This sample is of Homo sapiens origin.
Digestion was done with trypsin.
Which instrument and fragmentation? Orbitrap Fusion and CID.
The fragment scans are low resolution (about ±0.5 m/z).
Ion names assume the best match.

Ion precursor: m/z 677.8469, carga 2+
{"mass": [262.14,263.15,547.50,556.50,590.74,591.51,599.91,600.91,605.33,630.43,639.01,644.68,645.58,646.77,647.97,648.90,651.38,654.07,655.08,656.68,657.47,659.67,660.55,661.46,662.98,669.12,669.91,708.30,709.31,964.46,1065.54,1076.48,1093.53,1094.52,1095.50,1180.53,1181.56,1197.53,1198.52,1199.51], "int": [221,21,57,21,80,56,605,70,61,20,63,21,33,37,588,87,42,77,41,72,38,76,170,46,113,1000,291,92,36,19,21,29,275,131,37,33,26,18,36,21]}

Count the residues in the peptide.
Number of residues: 10.

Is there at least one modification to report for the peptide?
Yes, this peptide has a TMT 6/10/11-plex tag on the N-terminus.

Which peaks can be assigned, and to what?
| m/z | ion |
|---|---|
| 262.14 | y2 +SR |
| 651.38 | y5 +PYE |
| 708.30 | y6 +G |
| 964.46 | b7 |
| 1093.53 | b8 +E |
| 1180.53 | b9 +S |
| 630.43 | b4-NH3 |
| 1076.48 | b8-NH3 |
| 1065.54 | a8 |
| 669.12 | precursor-H2O++ |
| 709.31 | y6 M+1 |
| 1094.52 | b8 M+1 |
| 1181.56 | b9 M+1 |

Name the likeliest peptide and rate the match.
(tmt)-SSSRGPYESR
Assignment confidence: high

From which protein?
Hornerin (HRNR, Q86YZ3), residues 1268 to 1277.

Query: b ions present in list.
b7, b8 and b9.

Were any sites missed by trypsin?
Yes: after R4 (1 in all).